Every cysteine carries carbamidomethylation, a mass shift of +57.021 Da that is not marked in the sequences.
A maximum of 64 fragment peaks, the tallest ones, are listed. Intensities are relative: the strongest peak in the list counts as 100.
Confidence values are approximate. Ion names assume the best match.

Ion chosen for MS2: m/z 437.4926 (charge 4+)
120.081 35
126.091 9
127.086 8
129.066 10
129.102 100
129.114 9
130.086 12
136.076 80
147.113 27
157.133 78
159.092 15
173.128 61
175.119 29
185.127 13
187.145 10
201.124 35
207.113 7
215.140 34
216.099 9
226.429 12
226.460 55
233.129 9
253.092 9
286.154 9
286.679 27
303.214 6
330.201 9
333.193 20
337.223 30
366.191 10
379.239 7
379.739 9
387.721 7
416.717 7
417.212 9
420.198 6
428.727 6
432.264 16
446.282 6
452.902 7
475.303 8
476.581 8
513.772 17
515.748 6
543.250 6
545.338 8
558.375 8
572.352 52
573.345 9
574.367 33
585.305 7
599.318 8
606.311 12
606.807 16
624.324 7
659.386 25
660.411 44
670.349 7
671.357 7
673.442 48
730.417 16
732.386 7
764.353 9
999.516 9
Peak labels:
- 136.076: Imm-Y
- 157.133: a2
- 572.352: y5
- 175.119: y1
- 286.679: y5²⁺
- 659.386: y6
- 730.417: y7
- 185.127: b2
- 330.201: y6²⁺
- 999.516: b9-H2O
- 129.114: Imm-R
- 475.303: y4
- 303.214: y2
Rank 1: AINEKLGQYASPTAKR 90%
Molecular formula: C76H127N23O24
Calculated monoisotopic mass: 1745.9424 Da
Error: -0.7 ppm
Matched intensity: 29%
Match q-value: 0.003
Order taken from the database: A1-I2, N3-Y9, T13-A14

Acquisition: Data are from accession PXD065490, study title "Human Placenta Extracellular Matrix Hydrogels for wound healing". The sample under study is from Homo sapiens. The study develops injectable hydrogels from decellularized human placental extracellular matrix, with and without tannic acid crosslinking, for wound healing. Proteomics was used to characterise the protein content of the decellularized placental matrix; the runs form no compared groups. The sample: material: decellularized placental extracellular matrix. Protease for the digest: trypsin. The peptides were measured on Orbitrap Exploris 480.